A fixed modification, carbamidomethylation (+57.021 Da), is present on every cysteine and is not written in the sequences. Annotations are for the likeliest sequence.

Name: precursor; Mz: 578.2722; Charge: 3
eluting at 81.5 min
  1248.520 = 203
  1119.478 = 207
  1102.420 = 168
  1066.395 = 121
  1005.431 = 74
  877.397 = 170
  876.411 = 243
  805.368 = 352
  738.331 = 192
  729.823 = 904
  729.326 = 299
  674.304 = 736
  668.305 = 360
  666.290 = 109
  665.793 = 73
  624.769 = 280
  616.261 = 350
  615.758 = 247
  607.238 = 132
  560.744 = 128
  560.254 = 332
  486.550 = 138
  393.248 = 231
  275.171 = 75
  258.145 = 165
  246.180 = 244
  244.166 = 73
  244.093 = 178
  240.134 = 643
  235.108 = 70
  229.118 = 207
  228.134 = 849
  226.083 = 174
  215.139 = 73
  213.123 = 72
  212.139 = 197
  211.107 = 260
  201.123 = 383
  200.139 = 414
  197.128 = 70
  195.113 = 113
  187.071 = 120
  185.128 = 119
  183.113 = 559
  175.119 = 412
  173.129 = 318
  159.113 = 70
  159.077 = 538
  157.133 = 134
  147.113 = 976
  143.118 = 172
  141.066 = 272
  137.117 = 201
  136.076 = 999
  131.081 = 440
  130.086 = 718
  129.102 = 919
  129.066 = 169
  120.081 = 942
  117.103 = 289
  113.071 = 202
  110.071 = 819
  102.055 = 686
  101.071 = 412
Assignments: 101.071 imm Q; 102.055 imm E; 110.071 imm H; 120.081 imm F; 129.102 y1-H2O; 130.086 y1-NH3; 131.081 a2; 141.066 b2-H2O; 147.113 y1; 159.077 b2; 173.129 int(TV-CO); 183.113 int(TV-H2O); 197.128 y3(2+); 200.139 int(VQ-CO); 201.123 int(TV); 211.107 int(VE-H2O); 226.083 int(EN-H2O); 228.134 int(VQ); 229.118 int(VE); 240.134 b3-H2O; 244.093 int(EN); 246.180 y2; 258.145 b3; 393.248 y3; 560.254 y9(2+); 615.758 y10-H2O(2+); 616.261 y10-NH3(2+); 624.769 y10(2+); 665.793 y11-NH3(2+); 666.290 y11-NH3(2+) 13C; 668.305 y5; 674.304 y11(2+); 729.326 y12-H2O(2+); 729.823 y12-NH3(2+); 738.331 y12(2+); 805.368 y6; 876.411 y7; 1005.431 y8; 1119.478 y9; 1248.520 y10
Match: GTVQVENEAHCDFVK [near certain, 99%]
Chemical formula: C73H113N21O26S
Theoretical neutral mass: 1731.7886 Da
Explained intensity: 79%
Cleavages seen: 12 of 14
Protein match: Septin-6 (SEPTIN6, Q14141)
Position in protein: 259-273
Organism: Homo sapiens

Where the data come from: The sample was obtained from Homo sapiens. The sample: material: formalin-fixed paraffin-embedded tumor tissue; clinical group: diffuse large B-cell lymphoma; mixed: patient tumor and super-SILAC cell line standard; extract: tryptic peptides, strong anion exchange fractionation. Fragmentation method: HCD.